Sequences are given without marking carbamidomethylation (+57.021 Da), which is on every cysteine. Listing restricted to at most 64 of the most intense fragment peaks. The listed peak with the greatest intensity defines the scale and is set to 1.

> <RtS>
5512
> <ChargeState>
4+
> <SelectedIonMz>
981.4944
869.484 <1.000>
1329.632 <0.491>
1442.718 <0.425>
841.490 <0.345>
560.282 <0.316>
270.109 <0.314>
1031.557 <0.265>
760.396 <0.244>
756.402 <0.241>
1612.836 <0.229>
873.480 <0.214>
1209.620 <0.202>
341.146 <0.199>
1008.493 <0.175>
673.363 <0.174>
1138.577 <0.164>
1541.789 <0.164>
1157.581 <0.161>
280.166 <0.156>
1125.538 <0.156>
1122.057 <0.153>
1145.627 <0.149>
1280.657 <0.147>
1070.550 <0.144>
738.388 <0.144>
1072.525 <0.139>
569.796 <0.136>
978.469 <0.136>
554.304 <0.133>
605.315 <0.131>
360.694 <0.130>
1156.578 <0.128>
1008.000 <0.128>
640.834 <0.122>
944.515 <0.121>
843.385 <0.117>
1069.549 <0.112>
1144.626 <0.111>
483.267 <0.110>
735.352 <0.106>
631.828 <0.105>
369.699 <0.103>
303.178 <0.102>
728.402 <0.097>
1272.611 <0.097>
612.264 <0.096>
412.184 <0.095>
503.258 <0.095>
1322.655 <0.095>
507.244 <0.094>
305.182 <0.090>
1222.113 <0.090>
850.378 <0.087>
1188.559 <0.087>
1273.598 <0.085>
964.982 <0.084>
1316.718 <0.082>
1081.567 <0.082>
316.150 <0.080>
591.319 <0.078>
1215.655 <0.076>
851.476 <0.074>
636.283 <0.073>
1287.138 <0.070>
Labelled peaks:
y3+ +SAK: 305.182
y5+ +SD: 507.244
y6+ +E: 636.283
y7+ +V: 735.352
y8+ +D: 850.378
y9+ +K: 978.469
y10+ +F: 1125.538
y11+ +F: 1272.611
y12+ +G: 1329.632
y13+ +I: 1442.718
y14+ +V: 1541.789
y15+ +A: 1612.836
y19++: 1008.000
y20++ +E: 1072.525
y21++ +V: 1122.057
y23++ +SL: 1222.113
b5+: 483.267
b6+ +A: 554.304
b8+ +TT: 756.402
b9+ +L: 869.484
b11+ +PD: 1081.567
b12+ +G: 1138.577
b12++: 569.796
b13+ +A: 1209.620
b13++: 605.315
b14+ +A: 1280.657
b14++: 640.834
b8-H2O+: 738.388
b8-H2O++: 369.699
b9-H2O+: 851.476
b14-H2O++: 631.828
a8+: 728.402
a9+: 841.490
int. PDG: 270.109
int. VES: 316.150
int. PDGA: 341.146
int. PDGAA: 412.184
y19++ M+1: 1008.493
Sequences that fit:
  RTGPAATTLPDGAAAESLVESSEVAVIGFFKDVESDSAK: secure
Chemical formula: C170H272N44O62
Calculated monoisotopic mass: 3921.9484 Da
Matched intensity: 66%
Cleavages seen: 24 of 38
From protein: Protein disulfide-isomerase (P4HB, P07237)
Residues: 132-170
Taxon: Homo sapiens
Observed mass: 3921.948 Da
Order not shown by the fragments: R1-A5, P10-D11, A15-E16, S17-L18, S21-V24, S35-D36, S37-K39
Apparently also in the isolation window: SGESPTANVLLSPLSVATALSALSLGAEQR (3+), giving y2+ 303.178, y4+ 503.258, y5+ 560.282, y6+ 673.363, y7+ 760.396, b9+ 843.385, y8+ 873.480, y9+ 944.515, b11+ 1069.549, y11+ 1144.626, b12+ 1156.578, y13+ 1316.718

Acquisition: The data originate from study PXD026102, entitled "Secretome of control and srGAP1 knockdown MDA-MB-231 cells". The sample analysed here came from Homo sapiens. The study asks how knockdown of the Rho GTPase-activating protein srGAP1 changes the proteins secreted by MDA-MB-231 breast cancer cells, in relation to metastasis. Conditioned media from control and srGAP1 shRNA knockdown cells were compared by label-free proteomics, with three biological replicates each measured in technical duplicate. Conditions of this sample: strain: MDA-MB-231; material: conditioned medium (secretome); health: breast cancer; time: 48 h conditioning. For digestion, trypsin was used. Measured on Q Exactive HF.